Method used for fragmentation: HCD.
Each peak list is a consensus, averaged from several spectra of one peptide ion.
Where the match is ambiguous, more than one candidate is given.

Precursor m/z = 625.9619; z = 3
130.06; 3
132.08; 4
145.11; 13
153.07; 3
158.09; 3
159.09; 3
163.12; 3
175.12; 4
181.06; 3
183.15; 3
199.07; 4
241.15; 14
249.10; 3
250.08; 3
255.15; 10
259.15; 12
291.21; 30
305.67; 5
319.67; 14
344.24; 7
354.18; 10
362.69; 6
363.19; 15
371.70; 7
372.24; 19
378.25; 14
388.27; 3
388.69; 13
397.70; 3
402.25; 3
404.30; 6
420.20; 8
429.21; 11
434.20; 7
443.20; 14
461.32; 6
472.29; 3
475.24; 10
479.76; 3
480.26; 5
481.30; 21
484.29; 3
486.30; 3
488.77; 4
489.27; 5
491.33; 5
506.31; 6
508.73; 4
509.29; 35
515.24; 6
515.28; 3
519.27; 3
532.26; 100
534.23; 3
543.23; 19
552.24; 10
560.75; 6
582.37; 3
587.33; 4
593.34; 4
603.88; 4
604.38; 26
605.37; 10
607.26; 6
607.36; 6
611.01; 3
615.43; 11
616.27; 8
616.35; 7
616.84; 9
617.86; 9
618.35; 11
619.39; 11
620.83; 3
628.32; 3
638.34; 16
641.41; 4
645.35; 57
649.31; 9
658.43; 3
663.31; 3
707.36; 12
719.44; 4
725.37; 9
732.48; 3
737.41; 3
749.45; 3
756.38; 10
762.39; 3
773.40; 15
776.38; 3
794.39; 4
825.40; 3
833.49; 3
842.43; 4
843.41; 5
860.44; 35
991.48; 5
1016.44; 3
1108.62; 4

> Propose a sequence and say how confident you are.
[+144.1021]-NIHESC[+57.0215]MSQIGWNR - very strong, 99%

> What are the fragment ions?
145.11 tag ion; 158.09 y1-NH3; 159.09 imm. W; 175.12 y1; 255.15 b3²⁺; 259.15 b1; 319.67 b4²⁺; 344.24 a2; 354.18 b5-H2O²⁺; 363.19 b5²⁺; 372.24 b2; 434.20 b6-H2O²⁺; 443.20 b6²⁺; 475.24 y3; 481.30 a3; 508.73 b7²⁺; 509.29 b3; 515.24 y4-NH3; 532.26 y4; 543.23 b8-H2O²⁺; 552.24 b8²⁺; 607.26 b9-H2O²⁺; 616.27 b9²⁺; 628.32 y5-NH3; 638.34 b4; 645.35 y5; 707.36 b5-H2O; 725.37 b5; 756.38 y6-NH3; 773.40 y6; 842.43 y7-H2O; 843.41 y7-NH3; 860.44 y7; 991.48 y8; 1016.44 b7

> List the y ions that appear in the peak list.
y1, y3, y4, y5, y6, y7 and y8.

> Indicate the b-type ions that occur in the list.
b1, b2, b3, b4, b5, b6, b7, b8 and b9.

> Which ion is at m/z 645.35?
Peak m/z 645.35 -> y5: the last 5 residues (IGWNR), charge 1+.